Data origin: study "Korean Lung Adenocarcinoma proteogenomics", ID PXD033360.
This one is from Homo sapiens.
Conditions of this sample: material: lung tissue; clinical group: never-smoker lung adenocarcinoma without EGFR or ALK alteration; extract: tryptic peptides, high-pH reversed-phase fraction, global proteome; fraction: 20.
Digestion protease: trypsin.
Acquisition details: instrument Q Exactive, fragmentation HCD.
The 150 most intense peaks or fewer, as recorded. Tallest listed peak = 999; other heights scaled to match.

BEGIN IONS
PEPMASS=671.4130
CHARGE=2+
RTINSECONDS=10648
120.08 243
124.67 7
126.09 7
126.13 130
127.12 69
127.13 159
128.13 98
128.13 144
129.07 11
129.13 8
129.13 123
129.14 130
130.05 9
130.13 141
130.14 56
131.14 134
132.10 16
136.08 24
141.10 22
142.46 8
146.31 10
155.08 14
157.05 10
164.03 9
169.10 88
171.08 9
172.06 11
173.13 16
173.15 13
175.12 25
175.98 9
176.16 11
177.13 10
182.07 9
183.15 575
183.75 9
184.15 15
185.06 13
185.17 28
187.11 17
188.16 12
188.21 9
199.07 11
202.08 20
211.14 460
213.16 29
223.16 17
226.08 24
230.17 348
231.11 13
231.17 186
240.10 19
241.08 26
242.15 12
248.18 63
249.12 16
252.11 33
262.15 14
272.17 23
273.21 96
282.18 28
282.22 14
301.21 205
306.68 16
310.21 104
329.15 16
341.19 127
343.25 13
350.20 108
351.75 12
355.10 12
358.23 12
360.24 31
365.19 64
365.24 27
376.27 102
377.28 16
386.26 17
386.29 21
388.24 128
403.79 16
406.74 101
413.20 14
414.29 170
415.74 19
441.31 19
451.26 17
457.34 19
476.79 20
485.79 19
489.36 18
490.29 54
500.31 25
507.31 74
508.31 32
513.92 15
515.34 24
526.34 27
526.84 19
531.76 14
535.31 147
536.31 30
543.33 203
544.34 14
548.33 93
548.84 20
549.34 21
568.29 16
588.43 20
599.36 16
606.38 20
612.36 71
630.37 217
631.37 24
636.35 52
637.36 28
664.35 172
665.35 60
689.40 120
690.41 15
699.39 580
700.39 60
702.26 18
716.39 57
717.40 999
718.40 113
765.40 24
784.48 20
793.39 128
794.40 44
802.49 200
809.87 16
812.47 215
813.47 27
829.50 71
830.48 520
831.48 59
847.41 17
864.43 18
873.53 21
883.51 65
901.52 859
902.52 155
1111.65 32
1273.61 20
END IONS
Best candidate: (+229.16)-ALESSIAPIVI
ID confidence: 99%
Close rivals: none in contention
PTMs: a TMT 6/10/11-plex tag on the N-terminus
Molecular formula: C59[13C]4H109N12[15N]O18
Error: -0.3 ppm
Share of listed intensity explained: 72%
Cleavages seen: 9 of 10
Measured neutral mass: 1340.811 Da
Order not fixed by the main ion series: P8-I9
Annotation: 126.13 tag reporter; 127.12 tag reporter; 127.13 tag reporter; 128.13 tag reporter; 128.13 tag reporter; 129.13 tag reporter; 129.13 tag reporter; 129.14 tag reporter; 130.13 tag reporter; 130.14 tag reporter; 131.14 tag reporter; 132.10 y1; 141.10 int AP-CO; 169.10 int AP; 183.15 int PI-CO; 184.15 int PI-CO isotope; 211.14 int PI; 213.16 y2-H2O; 230.17 whole tag; 231.17 y2; 273.21 a1; 282.18 int IAP; 301.21 b1; 310.21 int PIV; 386.29 a2; 414.29 b2; 441.31 y4; 515.34 a3; 543.33 b3; 544.34 b3 isotope; 612.36 b4-H2O; 630.37 b4; 631.37 b4 isotope; 689.40 a5; 690.41 a5 isotope; 699.39 b5-H2O; 700.39 b5-H2O isotope; 717.40 b5; 718.40 b5 isotope; 802.49 a6; 812.47 b6-H2O; 813.47 b6-H2O isotope; 830.48 b6; 831.48 b6 isotope; 873.53 a7; 883.51 b7-H2O; 901.52 b7; 902.52 b7 isotope; 1111.65 b9